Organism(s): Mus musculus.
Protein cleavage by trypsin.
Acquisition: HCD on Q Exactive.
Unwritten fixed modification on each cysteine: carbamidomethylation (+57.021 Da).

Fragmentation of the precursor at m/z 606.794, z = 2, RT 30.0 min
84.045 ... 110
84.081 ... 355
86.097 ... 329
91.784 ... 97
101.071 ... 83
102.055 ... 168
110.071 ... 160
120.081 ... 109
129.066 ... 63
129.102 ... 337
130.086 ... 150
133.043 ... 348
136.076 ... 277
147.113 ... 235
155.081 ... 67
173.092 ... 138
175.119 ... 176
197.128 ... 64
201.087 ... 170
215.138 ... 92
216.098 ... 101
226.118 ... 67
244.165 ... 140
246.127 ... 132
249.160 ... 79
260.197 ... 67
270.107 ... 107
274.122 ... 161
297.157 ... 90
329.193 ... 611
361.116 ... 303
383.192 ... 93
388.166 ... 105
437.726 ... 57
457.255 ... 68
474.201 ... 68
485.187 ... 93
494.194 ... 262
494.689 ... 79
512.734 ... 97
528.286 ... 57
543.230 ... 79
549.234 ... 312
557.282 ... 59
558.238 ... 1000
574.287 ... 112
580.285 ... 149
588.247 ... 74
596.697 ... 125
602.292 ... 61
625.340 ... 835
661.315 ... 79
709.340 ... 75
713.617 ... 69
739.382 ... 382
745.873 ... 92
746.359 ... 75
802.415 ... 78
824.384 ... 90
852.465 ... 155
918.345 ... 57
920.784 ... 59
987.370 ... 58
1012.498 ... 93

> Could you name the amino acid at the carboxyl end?
Arginine, R.

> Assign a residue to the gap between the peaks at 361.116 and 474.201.
The separation is 113.085, consistent with leucine or isoleucine (L/I) at residue mass 113.084.

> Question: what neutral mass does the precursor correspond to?
The value is 1211.573 Da, the product of (m/z − 1.00728) and 2.

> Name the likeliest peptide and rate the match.
AECLNPAQPGR, probability 99%

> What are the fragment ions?
84.045: immonium E-H2O, 86.097: immonium L/I, 101.071: immonium Q, 102.055: immonium E, 133.043: immonium C(cam), 173.092: a2, 175.119: y1, 201.087: b2, 297.157: internal PAQ, 329.193: y3, 361.116: b3, 388.166: internal CLN, 457.255: y4, 474.201: b4, 528.286: y5, 588.247: b5, 625.340: y6, 739.382: y7, 852.465: y8, 1012.498: y9

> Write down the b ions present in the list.
b2, b3, b4 and b5.